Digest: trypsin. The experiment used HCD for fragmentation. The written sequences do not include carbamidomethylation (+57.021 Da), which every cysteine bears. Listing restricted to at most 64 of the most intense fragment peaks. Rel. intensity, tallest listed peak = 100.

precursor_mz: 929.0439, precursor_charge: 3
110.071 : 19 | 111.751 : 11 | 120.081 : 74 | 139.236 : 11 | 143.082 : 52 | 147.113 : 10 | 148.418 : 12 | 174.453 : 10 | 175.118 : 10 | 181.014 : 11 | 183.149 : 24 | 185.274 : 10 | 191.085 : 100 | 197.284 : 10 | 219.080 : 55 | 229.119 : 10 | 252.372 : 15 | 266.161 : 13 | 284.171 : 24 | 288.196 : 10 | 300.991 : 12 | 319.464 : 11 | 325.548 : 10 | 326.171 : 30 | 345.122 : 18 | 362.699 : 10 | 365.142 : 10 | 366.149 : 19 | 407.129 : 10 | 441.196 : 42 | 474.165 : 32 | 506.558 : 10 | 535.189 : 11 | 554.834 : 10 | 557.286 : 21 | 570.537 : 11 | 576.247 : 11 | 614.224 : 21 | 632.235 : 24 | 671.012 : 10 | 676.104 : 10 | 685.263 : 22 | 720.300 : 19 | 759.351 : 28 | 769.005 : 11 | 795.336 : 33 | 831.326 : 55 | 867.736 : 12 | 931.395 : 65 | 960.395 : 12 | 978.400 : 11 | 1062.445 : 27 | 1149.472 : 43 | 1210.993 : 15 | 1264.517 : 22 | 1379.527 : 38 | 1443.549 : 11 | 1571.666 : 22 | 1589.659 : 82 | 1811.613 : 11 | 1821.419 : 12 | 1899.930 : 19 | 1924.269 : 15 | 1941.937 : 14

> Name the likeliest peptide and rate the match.
SMFPSCEGTAQPLDN(deam)SMGDSDCLHK [very high]

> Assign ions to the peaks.
147.113	y1
284.171	y2
557.286	y4
759.351	y6
931.395	y8
1062.445	y9
1149.472	y10
1379.527	y12
1589.659	y14
795.336	y14^2+
219.080	b2
366.149	b3
266.161	y2-H2O
1571.666	y14-H2O
191.085	a2
229.119	internal LD
326.171	internal PLD
345.122	internal PSC
441.196	internal PLDN(deam)
474.165	internal PSCE
632.235	internal PSCEGT
110.071	imm. H
120.081	imm. F

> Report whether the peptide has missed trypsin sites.
No.

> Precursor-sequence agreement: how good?
Error in ppm: -1.3 (calculated m/z 929.0451).